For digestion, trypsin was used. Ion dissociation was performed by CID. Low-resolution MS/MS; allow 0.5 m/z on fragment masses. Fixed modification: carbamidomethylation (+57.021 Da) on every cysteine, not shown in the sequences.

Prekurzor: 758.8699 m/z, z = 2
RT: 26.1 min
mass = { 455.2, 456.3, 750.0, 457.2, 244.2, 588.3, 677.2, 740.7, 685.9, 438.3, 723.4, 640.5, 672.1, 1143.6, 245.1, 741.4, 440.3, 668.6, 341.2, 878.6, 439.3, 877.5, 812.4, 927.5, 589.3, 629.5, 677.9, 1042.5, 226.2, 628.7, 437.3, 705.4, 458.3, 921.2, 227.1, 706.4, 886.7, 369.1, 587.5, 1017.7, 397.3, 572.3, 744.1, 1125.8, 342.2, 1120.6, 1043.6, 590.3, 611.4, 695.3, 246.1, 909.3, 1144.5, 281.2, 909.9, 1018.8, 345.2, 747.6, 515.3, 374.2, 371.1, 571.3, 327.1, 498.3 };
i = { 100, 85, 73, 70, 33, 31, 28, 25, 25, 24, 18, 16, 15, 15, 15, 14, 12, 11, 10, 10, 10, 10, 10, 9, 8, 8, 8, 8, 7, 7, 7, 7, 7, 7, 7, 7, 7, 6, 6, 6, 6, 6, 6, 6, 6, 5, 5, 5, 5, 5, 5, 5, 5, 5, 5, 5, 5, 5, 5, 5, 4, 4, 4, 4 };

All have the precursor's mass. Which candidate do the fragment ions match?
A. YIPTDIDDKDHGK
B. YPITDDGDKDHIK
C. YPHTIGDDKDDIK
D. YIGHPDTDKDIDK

Best fit: B
Match counts for b and y ions: 11 for A, 16 for B, 6 for C and 5 for D.

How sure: secure
Peak identities:
| m/z | ion |
|---|---|
| 397.3 | y3 |
| 640.5 | y5 |
| 812.4 | y7 |
| 927.5 | y8 |
| 1042.5 | y9 |
| 1143.6 | y10 |
| 374.2 | b3 |
| 590.3 | b5 |
| 705.4 | b6 |
| 877.5 | b8 |
| 1120.6 | b10 |
| 685.9 | b12^2 |
| 455.2 | y8-H2O^2 |
| 668.6 | y12-H2O^2 |
| 750.0 | precursor-H2O^2 |
| 1043.6 | y9 iso1 |
| 1144.5 | y10 iso1 |